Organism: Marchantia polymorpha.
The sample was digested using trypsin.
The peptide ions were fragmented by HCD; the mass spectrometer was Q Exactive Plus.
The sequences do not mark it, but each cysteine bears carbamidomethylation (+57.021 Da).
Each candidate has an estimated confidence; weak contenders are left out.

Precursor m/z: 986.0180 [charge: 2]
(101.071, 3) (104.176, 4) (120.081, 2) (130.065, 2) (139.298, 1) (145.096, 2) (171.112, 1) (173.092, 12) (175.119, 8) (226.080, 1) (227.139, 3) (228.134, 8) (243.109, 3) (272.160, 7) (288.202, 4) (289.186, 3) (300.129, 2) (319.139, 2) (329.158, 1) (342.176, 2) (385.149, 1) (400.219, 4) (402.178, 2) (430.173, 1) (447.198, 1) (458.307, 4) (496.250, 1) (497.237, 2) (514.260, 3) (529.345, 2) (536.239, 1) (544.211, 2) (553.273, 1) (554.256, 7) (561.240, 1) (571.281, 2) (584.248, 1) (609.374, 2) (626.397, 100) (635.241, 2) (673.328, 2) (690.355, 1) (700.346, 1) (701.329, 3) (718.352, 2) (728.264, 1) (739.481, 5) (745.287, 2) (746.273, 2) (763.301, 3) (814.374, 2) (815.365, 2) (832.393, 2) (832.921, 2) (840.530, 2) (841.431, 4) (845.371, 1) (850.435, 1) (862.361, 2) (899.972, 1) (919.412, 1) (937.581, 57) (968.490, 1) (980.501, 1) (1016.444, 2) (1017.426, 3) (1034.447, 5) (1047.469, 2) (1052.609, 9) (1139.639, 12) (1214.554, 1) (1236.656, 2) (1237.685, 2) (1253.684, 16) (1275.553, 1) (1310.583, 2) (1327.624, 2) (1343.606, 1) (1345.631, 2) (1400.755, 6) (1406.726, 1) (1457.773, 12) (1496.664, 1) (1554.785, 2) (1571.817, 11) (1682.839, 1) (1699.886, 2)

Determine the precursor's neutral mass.
M = (m/z − 1.00728) × 2 = 1970.021 Da.

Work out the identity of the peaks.
101.071,imm. Q
120.081,imm. F
145.096,a2
171.112,internal AV
173.092,b2
175.119,y1
228.134,internal VQ
243.109,internal QN
272.160,b3
288.202,y2
300.129,internal QNG
319.139,internal NGF
342.176,internal VQN
400.219,b4
447.198,internal QNGF
458.307,y4
496.250,b5-H2O
497.237,b5-NH3
514.260,b5
529.345,y5
553.273,b6-H2O
554.256,b6-NH3
571.281,b6
609.374,y6-NH3
626.397,y6
690.355,a7
700.346,b7-H2O
701.329,b7-NH3
718.352,b7
739.481,y7
815.365,b8-NH3
832.393,b8
840.530,y8
841.431,y16-H2O++
850.435,y16++
899.972,y17++
937.581,y9
1016.444,b10-H2O
1017.426,b10-NH3
1034.447,b10
1052.609,y10
1139.639,y11
1236.656,y12-NH3
1253.684,y12
1327.624,b13-H2O
1345.631,b13
1400.755,y13
1457.773,y14
1554.785,y15-NH3
1571.817,y15
1682.839,y16-NH3
1699.886,y16

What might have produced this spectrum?
TAVQNGFNSDPTIPAGLIR 99%